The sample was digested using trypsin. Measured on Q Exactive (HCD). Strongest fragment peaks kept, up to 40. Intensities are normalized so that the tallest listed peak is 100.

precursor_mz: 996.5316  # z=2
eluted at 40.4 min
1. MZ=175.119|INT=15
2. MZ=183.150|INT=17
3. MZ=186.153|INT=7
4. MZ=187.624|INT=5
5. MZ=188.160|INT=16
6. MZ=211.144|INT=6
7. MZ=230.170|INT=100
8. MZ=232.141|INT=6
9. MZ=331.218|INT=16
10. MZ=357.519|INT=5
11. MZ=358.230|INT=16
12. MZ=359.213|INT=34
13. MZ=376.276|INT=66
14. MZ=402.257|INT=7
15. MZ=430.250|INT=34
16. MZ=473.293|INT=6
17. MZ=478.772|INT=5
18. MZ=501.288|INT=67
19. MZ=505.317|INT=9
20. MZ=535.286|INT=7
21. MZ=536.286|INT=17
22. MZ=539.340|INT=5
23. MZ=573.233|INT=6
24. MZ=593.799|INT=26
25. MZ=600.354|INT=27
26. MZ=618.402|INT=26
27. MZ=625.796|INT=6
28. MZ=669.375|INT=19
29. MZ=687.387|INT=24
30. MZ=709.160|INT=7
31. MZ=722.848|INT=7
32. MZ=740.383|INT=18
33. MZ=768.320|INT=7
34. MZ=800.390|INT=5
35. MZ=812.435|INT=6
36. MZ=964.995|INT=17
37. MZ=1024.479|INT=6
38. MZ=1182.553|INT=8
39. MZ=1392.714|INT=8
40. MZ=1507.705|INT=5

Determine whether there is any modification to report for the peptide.
Yes. Modification entry: a TMT 6/10/11-plex tag on the N-terminus and a TMT 6/10/11-plex tag on K14.

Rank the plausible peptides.
[TMT6plex]-EAAVSVQEESDLEK[TMT6plex]
Match probability: 0.99

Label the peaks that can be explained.
* 376.276 = y1 +K[TMT6plex]
* 505.317 = y2 +E
* 618.402 = y3 +L
* 1392.714 = y10
* 359.213 = b1 +[TMT6plex]-E
* 430.250 = b2 +A
* 501.288 = b3 +A
* 600.354 = b4 +V
* 687.387 = b5 +S
* 669.375 = b5-H2O
* 331.218 = a1
* 402.257 = a2
* 473.293 = a3
* 230.170 = cleaved tag

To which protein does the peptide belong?
Cytoplasmic dynein 1 intermediate chain 2 (Dync1i2, O88487), residues 42 to 55.

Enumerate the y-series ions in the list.
y1, y2, y3 and y10.

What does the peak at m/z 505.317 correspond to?
The peak at m/z 505.317 is assigned to y2, which represents the last 2 residues (EK), charge 1+.

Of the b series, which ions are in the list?
b1, b2, b3, b4 and b5.